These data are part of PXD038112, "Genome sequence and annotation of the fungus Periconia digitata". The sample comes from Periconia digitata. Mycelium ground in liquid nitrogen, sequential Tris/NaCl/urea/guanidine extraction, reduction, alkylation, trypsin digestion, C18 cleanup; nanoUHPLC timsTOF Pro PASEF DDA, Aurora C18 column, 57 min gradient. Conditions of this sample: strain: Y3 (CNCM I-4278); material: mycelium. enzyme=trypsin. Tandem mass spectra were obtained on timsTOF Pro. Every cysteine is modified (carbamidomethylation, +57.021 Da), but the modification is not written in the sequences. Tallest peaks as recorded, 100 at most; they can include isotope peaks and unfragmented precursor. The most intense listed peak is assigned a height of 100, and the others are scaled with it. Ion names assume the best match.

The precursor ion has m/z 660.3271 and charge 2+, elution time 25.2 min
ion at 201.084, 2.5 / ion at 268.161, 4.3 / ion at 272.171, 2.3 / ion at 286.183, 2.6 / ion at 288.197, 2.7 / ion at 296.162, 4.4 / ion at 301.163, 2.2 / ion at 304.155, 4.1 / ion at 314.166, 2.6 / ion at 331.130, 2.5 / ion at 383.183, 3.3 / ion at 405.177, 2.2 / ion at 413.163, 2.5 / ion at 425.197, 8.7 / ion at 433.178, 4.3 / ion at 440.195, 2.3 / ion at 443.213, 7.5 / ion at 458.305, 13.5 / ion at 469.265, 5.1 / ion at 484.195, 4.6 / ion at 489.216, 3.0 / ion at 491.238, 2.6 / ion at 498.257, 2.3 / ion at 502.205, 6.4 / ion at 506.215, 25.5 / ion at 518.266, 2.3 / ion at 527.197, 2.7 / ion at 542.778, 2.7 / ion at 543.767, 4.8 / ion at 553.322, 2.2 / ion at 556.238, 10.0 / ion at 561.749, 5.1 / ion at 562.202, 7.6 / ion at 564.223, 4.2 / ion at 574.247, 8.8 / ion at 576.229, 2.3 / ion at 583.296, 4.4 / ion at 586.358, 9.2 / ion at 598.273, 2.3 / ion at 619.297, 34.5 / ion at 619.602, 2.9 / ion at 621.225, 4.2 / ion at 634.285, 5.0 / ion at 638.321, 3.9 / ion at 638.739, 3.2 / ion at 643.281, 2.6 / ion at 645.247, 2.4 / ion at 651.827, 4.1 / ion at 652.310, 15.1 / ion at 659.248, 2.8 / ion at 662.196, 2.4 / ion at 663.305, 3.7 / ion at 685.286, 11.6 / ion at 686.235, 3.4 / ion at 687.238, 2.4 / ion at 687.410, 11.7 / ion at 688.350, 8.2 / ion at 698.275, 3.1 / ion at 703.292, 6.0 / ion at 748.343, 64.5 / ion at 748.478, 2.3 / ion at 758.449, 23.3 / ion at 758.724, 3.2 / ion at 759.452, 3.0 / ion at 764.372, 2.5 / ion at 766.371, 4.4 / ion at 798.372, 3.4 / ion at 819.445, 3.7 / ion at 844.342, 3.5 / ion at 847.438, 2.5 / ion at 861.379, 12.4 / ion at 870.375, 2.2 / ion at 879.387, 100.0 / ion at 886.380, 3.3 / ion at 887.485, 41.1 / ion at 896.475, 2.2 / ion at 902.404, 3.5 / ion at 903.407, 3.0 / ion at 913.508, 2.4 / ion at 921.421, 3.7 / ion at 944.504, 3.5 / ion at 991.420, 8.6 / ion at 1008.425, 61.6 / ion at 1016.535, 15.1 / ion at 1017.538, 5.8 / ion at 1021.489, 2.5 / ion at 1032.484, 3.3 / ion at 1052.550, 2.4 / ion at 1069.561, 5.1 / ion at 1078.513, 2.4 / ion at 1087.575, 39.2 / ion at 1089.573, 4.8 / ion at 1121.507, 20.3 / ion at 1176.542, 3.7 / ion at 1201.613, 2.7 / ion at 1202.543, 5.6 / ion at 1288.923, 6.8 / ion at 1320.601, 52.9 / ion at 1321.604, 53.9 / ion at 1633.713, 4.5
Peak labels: 288.197 y2 +LR; 458.305 y4 +GI; 586.358 y5 +Q; 687.410 y6 +T; 758.449 y7 +A; 887.485 y8 +E; 1016.535 y9 +E; 1087.575 y10 +A; 433.178 b4; 1032.484 b10; 1069.561 y10-H2O; 844.342 b8-H2O; 405.177 a4; 651.827 p-NH3²⁺; 759.452 y7 13C; 1017.538 y9 13C
Interpretation: TMAEEATQGILR, probability 0.99
PTMs: none
Molecular formula: C54H94N16O20S
Calculated mass: 1318.6551 Da
Precursor error: -11.7 ppm
Intensity explained: 20%
Backbone bonds with an ion: 8 of 11
Organism: Periconia digitata
Probably mixed in: EALEMELSDER (2+, m/z 661.30): 201.084 b2; 443.213 b4; 506.215 y4; 703.292 b6; 748.343 y6; 879.387 y7; 903.407 b8; 1008.425 y8; 1121.507 y9